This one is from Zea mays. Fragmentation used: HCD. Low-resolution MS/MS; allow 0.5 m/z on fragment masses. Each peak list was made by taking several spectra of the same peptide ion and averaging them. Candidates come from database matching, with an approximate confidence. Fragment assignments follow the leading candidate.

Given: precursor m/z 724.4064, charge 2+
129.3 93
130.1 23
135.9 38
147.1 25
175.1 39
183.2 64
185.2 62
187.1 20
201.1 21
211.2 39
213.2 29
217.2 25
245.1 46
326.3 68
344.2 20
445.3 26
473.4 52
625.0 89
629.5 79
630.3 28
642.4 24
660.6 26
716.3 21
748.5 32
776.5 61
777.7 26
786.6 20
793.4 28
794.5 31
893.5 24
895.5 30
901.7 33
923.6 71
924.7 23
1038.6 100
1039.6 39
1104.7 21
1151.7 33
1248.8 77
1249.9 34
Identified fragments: 1038.6 y9 | 625.0 y11 2+ | 629.5 y6 | 1248.8 y11 | 923.6 y8 | 183.2 b2-NH3 | 776.5 y7 | 473.4 y4 | 175.1 y1 | 1039.6 y9 iso1 | 1249.9 y11 iso1 | 1151.7 y10 | 630.3 y6 iso1 | 777.7 y7 iso1 | 660.6 y12 2+ | 924.7 y8 iso1
Proposed peptide: KAPLDFFGVINAR (99%)
Chemical formula: C68H106N18O17
Explained intensity: 51%
Order not fixed by the main ion series: G8-V9, I10-A12